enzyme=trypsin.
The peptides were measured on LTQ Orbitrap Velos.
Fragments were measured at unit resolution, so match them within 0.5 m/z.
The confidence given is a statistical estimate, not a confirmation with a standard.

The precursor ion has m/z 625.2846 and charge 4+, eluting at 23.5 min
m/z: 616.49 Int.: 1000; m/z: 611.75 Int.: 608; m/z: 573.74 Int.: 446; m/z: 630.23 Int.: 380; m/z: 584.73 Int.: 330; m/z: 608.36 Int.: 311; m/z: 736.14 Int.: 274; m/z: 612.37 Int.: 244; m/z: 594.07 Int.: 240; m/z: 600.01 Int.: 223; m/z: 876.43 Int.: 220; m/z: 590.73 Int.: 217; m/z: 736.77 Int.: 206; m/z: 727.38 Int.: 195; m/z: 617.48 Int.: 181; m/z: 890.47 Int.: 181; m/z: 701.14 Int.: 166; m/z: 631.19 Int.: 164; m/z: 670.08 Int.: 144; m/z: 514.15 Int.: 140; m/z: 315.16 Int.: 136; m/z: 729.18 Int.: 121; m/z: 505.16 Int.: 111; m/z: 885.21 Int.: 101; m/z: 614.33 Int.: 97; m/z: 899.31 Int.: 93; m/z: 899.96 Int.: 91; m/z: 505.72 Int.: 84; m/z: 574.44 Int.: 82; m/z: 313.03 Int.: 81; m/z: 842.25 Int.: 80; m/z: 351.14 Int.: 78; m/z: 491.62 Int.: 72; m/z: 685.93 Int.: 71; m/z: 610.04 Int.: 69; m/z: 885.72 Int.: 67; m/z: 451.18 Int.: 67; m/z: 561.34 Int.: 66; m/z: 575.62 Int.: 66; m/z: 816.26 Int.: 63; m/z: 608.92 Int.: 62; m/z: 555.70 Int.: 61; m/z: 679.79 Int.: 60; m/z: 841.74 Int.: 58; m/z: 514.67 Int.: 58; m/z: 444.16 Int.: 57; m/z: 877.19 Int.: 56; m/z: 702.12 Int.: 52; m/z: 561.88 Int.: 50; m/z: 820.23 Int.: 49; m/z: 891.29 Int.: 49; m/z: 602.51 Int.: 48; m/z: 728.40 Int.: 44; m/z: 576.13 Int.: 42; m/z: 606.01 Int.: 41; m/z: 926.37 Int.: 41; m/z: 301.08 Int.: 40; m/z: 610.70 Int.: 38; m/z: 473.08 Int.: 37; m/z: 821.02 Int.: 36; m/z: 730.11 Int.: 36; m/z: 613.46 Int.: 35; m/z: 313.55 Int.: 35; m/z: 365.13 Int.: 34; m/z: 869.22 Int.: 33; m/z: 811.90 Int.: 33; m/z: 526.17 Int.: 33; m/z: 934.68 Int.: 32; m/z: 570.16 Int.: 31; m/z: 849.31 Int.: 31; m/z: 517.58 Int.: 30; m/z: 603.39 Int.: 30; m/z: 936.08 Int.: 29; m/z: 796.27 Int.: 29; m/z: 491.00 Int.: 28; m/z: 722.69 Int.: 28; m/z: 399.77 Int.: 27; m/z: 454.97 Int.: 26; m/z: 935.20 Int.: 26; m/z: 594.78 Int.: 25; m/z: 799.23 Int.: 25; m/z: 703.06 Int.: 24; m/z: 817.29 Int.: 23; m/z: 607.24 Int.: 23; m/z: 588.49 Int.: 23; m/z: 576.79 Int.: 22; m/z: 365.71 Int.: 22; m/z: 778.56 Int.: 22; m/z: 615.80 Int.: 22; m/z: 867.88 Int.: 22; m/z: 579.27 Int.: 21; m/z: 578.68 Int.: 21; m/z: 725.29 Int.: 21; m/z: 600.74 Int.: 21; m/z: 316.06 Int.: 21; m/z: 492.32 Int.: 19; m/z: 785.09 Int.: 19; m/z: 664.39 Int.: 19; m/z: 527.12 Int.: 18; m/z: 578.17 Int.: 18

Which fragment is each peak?
301.08 = b2; 315.16 = y3; 444.16 = y4; 473.08 = b4; 514.15 = y9^2; 570.16 = b5; 590.73 = b16^3; 600.01 = y16^3; 630.23 = y5; 631.19 = y5 M+1; 701.14 = b6; 702.12 = b6 M+1; 727.38 = b13-H2O^2 or y20-H2O^3; 729.18 = y6; 730.11 = y6 M+1; 736.14 = b13^2; 816.26 = y7; 817.29 = y7 M+1; 876.43 = b16-H2O^2; 885.21 = b16^2; 890.47 = y16-H2O^2; 899.31 = y16^2

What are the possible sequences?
{"YHGDPMPCPKEDTPNSVWEPAK": "very high"}

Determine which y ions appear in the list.
y3, y4, y5, y6, y7, y9 and y16.

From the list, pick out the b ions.
b2, b4, b5, b6, b13 and b16.

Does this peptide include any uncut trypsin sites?
The missed-cleavage count is 1, with no cut after K10.